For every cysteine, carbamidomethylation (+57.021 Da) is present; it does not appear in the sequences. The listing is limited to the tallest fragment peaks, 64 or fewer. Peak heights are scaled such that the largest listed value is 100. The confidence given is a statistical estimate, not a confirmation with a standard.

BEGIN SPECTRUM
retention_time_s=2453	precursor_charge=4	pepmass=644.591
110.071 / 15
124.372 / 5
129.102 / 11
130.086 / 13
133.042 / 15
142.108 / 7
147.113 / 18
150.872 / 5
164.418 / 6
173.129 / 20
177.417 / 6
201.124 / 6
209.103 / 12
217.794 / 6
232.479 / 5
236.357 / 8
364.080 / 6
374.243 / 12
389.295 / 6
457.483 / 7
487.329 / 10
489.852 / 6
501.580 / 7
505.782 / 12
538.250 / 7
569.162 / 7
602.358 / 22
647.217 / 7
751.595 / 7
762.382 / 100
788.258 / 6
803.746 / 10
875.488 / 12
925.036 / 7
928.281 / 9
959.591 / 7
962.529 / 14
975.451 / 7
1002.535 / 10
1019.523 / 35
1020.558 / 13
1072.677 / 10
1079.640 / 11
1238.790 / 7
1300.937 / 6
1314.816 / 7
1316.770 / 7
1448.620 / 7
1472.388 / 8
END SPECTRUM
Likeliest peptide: ESITRTSRAPSVATVGSICDLNLK (90%)
Modified residues: only the fixed ones
Elemental formula: C107H187N33O38S
Cleavages seen: 7 of 23
From protein: Filamin-B (FLNB, O75369)
Protein positions: 2097-2120
Order not shown by the fragments: E1-A9, P10-V15, G16-I18, N22-L23
Matched peaks: y6 (762.382); y9 (1019.523); y5 (602.358); y1 (147.113); Imm-C(cam) (133.042); y1-NH3 (130.086); y3 (374.243); y1-H2O (129.102); b9 (1002.535); y4 (487.329)

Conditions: The sample analysed here came from Homo sapiens. The proteins had been digested by trypsin. Fragmentation | HCD.